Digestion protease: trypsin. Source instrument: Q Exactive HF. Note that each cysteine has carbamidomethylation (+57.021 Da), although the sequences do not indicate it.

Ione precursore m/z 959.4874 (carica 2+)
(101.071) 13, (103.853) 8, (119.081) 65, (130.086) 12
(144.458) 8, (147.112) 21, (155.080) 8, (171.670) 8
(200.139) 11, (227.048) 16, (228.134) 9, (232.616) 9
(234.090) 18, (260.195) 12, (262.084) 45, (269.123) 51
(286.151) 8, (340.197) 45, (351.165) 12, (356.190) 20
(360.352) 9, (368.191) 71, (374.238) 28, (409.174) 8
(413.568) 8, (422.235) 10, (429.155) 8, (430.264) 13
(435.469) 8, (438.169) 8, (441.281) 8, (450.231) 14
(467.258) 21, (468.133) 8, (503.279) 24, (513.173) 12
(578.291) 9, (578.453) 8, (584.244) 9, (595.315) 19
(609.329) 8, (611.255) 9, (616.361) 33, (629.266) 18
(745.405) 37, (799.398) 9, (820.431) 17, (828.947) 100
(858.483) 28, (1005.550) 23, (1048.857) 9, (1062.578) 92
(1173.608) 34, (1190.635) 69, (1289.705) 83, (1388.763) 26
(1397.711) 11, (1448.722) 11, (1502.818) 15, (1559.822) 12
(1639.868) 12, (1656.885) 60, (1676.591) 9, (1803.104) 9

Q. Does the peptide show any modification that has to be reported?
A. No modifications to list.

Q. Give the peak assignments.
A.
y1 147.112
y2 260.195
y3 374.238
y4 503.279
y5 616.361
y6 745.405
y7 858.483
y8 1005.550
y9 1062.578
y10 1190.635
y11 1289.705
y12 1388.763
y13 1502.818
y14 1559.822
y15 1656.885
y15++ 828.947
b2 262.084
b6 629.266
y1-NH3 130.086
y10-NH3 1173.608
y15-NH3 1639.868
y15-NH3++ 820.431
b5-NH3 513.173
b6-H2O 611.255
a2 234.090
int PG 155.080
int VQ-CO 200.139
int VQ 228.134
int PGN 269.123
int PGNV 368.191
int CPGN 429.155
int PGNVV 467.258
int PGNVVQ 595.315
immonium Q 101.071

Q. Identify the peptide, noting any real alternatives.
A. TCPGNVVQGFIEIENLK
Match confidence: near certain, 99%